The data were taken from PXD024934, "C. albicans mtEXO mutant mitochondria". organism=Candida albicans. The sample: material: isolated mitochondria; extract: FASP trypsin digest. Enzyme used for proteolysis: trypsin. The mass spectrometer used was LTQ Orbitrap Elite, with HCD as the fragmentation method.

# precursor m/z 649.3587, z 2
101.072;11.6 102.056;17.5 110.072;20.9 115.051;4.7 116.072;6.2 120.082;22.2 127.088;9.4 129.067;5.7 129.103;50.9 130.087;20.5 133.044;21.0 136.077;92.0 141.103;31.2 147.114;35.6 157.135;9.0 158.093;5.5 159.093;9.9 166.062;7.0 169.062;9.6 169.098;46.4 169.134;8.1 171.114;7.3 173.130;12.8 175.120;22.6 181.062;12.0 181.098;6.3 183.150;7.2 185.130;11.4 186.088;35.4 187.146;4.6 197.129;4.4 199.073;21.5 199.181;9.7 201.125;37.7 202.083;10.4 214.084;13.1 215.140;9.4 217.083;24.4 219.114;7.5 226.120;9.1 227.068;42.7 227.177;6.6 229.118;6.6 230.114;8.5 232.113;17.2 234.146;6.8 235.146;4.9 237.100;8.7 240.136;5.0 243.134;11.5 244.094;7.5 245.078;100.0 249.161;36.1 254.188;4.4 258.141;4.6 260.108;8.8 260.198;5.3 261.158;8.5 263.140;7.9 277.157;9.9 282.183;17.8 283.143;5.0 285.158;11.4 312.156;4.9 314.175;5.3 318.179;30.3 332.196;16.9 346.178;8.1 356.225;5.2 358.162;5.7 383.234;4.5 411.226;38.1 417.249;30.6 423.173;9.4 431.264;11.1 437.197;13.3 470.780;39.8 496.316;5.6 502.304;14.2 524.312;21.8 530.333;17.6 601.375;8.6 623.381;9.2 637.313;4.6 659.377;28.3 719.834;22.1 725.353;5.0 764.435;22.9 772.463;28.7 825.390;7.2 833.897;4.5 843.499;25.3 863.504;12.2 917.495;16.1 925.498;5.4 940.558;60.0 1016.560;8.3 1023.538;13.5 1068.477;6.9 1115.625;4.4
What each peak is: 147.114 is y1 +K; 261.158 is y2 +N; 318.179 is y3 +G; 417.249 is y4 +V; 530.333 is y5 +I; 659.377 is y6 +E; 772.463 is y7 +I; 843.499 is y8 +A; 940.558 is y9 +P; 470.780 is y9^2+; 245.078 is b2 +ED; 358.162 is b3 +L; 129.103 is y1-H2O; 130.087 is y1-NH3; 227.068 is b2-H2O; 102.056 is a1; 217.083 is a2; 282.183 is int LPA; 314.175 is int AIE; 411.226 is int PAIE; 524.312 is int PAIEI; 623.381 is int PAIEIV
Peptide call: EDLPAIEIVGNK
ID confidence: 0.99
Could also be: none in contention
Modifications: none
Monoisotopic mass: 1296.6925 Da
Share of listed intensity explained: 40%
Bonds covered: 10 of 11
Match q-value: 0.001
Source protein: pH-responsive protein 2 (PHR2, O13318)
Protein's organism: Candida albicans
Stretches of unproven order: E1-D2